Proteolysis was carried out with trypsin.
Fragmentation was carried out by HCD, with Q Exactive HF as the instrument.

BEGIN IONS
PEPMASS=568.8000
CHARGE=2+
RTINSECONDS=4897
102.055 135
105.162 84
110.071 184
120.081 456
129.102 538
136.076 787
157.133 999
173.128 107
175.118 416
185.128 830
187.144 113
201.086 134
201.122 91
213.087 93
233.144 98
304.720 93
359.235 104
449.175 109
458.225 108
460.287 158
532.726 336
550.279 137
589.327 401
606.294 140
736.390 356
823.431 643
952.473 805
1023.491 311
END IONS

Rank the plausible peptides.
LAESFETALR (0.99)

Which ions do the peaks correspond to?
157.13: a2
185.13: b2
952.47: y8
823.43: y7
120.08: F immonium
175.12: y1
589.33: y5
736.39: y6
1023.49: y9
460.29: y4
102.06: E immonium
201.09: internal-AE
359.24: y3

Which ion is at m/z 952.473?
m/z 952.473 is assigned as y8, that is, the last 8 residues (ESFETALR), charge 1+.

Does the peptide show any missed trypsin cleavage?
No missed cleavages.

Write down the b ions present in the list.
b2.